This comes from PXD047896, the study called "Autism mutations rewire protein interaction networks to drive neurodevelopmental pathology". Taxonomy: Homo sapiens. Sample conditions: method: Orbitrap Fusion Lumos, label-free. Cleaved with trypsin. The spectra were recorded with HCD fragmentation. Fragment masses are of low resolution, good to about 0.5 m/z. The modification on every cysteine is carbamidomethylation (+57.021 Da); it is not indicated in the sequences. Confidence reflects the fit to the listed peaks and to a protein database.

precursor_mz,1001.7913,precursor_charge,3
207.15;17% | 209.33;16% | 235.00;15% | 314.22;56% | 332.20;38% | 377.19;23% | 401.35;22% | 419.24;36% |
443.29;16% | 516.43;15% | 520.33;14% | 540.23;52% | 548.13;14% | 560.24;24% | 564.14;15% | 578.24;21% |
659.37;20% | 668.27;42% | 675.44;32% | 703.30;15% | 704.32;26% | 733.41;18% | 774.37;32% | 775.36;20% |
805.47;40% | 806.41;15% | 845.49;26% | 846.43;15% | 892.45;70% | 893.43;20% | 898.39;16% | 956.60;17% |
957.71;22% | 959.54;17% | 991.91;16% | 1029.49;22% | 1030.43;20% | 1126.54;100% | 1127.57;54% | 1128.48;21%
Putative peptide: LAPSFSFHAAGLQM[Oxidation]AGQM[Oxidation]PHSHQYSDR (prob. 90%)
Elemental formula: C130H191N39O40S2
Calculated mass: 3002.3552 Da
Precursor mass error: -1.0 ppm
Bonds covered: 8 of 26
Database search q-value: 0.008
Source protein: Dual specificity tyrosine-phosphorylation-regulated kinase 1A (DYRK1A, Q13627)
Location: 17-43
Taxon: Homo sapiens
Explained peaks:
207.15;17% (none) | 209.33;16% (none) | 235.00;15% (none) | 314.22;56% (none) | 332.20;38% (none) | 377.19;23% (y3) | 401.35;22% (none) | 419.24;36% (none) |
443.29;16% (none) | 516.43;15% (b5) | 520.33;14% (none) | 540.23;52% (y4) | 548.13;14% (none) | 560.24;24% (none) | 564.14;15% (none) | 578.24;21% (none) |
659.37;20% (none) | 668.27;42% (y5) | 675.44;32% (none) | 703.30;15% (none) | 704.32;26% (none) | 733.41;18% (none) | 774.37;32% (none) | 775.36;20% (none) |
805.47;40% (y6) | 806.41;15% (y6 13C) | 845.49;26% (none) | 846.43;15% (none) | 892.45;70% (y7) | 893.43;20% (y7 13C) | 898.39;16% (none) | 956.60;17% (none) |
957.71;22% (none) | 959.54;17% (y16++) | 991.91;16% (none) | 1029.49;22% (y8 or b10) | 1030.43;20% (none) | 1126.54;100% (y9) | 1127.57;54% (none) | 1128.48;21% (none)